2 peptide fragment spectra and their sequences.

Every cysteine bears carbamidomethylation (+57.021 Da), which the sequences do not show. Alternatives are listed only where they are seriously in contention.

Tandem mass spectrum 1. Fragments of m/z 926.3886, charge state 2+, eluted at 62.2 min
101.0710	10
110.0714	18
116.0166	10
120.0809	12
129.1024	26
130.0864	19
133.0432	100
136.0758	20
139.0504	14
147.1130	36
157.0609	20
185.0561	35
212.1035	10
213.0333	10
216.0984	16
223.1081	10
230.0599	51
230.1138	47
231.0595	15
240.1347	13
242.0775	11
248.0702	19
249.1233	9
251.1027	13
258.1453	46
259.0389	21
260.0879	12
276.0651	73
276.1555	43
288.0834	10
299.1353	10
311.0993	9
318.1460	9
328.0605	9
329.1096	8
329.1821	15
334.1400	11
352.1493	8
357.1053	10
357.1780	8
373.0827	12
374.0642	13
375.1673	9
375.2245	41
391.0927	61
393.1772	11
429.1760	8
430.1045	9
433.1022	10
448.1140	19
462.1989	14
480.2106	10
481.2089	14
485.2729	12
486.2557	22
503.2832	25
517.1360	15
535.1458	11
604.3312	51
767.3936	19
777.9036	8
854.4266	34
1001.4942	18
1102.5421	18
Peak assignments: y1 +K (147.1130), y2 +E (276.1555), y3 +V (375.2245), y4 +Q (503.2832), y5 +T (604.3312), y6 +Y (767.3936), y7 +S (854.4266), y8 +F (1001.4942), y9 +T (1102.5421), b2 +CD (276.0651), b3 +D (391.0927), b4 +G (448.1140), b5 +S (535.1458), y1-H2O (129.1024), y1-NH3 (130.0864), y2-H2O (258.1453), y4-H2O (485.2729), y4-NH3 (486.2557), b3-H2O (373.0827), b4-H2O (430.1045), b5-H2O (517.1360), a1 (133.0432), a2 (248.0702), internal QT-H2O (212.1035), internal SQ (216.0984), internal SY-CO (223.1081), internal QT (230.1138), internal DD (231.0595), internal DGS-H2O (242.0775), internal TF (249.1233), internal SY (251.1027), internal DGS (260.0879), internal DDG (288.0834), internal TQV (329.1821), internal SYT-H2O (334.1400), internal SYT (352.1493), internal QVE (357.1780), internal YTQ-H2O (375.1673), internal YTQ (393.1772), internal SYTQ (480.2106), immonium Q (101.0710), immonium F (120.0809), immonium Y (136.0758)
First choice: CDDGSSQTFSYTQVEK (0.99)
PTMs: only the fixed ones
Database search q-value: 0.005
Order taken from the database: C1-D2, S6-Q7

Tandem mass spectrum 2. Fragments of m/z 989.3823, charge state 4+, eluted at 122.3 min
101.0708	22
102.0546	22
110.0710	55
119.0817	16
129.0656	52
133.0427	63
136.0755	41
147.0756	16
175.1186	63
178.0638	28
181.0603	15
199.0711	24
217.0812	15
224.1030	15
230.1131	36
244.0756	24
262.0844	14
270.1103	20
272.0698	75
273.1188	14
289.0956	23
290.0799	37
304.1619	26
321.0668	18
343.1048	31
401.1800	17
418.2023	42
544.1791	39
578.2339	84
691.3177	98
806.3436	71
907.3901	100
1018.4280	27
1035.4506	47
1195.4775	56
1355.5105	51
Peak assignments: y1 +R (175.1186), y2 +E (304.1619), y3 +N (418.2023), y4 +C (578.2339), y5 +L (691.3177), y6 +D (806.3436), y7 +T (907.3901), y8 +Q (1035.4506), y9 +C (1195.4775), y10 +C (1355.5105), b2 +EC (290.0799), y3-NH3 (401.1800), y8-NH3 (1018.4280), b2-H2O (272.0698), b3-H2O (343.1048), b5-H2O (544.1791), a1 (102.0546), a2 (262.0844), internal SE-H2O (199.0711), internal SE (217.0812), internal TQ (230.1131), internal ANS (273.1188), internal QC (289.0956), internal CC (321.0668), immonium Q (101.0708), immonium H (110.0710), immonium C(cam) (133.0427), immonium Y (136.0755)
First choice: ECANSCTSDYSQQGHVSSGSEVTQCCQTDLCNER (0.90)
PTMs: only the fixed ones
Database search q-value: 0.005
Order taken from the database: E1-C2, A3-Q24

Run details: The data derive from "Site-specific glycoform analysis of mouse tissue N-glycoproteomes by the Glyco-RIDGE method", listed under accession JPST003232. Derived from Mus musculus. The sample: material: stomach. The peptides result from digestion with trypsin. Instrument | LTQ Orbitrap Velos.